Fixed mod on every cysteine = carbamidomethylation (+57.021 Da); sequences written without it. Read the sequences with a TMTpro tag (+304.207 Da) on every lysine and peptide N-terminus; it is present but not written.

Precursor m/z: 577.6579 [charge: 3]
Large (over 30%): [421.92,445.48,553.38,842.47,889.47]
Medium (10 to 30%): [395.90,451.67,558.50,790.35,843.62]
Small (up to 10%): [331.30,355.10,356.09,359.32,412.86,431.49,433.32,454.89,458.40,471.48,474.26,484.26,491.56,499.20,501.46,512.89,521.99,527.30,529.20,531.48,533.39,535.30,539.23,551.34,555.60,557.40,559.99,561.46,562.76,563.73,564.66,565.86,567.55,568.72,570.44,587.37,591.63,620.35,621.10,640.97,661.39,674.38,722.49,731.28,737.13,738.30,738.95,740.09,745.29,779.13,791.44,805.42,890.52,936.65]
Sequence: QLDEVPASIDALR
Confidence in the match: 99%
Could also be: none close
Mods: only the fixed ones
Chemical formula: C69[13C]7H128N18[15N]2O25
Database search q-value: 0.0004
Species: Mus musculus
Peak identities:
ion	m/z
y4	474.26
y5	587.37
y6	674.38
y8	842.47
y8++	421.92
b1	433.32
b3	661.39
b4	790.35
b4++	395.90
b5	889.47
b5++	445.48
b4 M+1	791.44
y8 M+1	843.62
b5 M+1	890.52

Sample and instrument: Organism: Mus musculus. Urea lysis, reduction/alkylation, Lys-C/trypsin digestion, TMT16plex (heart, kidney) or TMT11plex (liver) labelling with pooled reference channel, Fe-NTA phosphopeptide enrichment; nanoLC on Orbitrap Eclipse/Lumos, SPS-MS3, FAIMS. The digestion used trypsin. Method used for fragmentation: CID. Expect fragment mass errors of up to 0.5 m/z.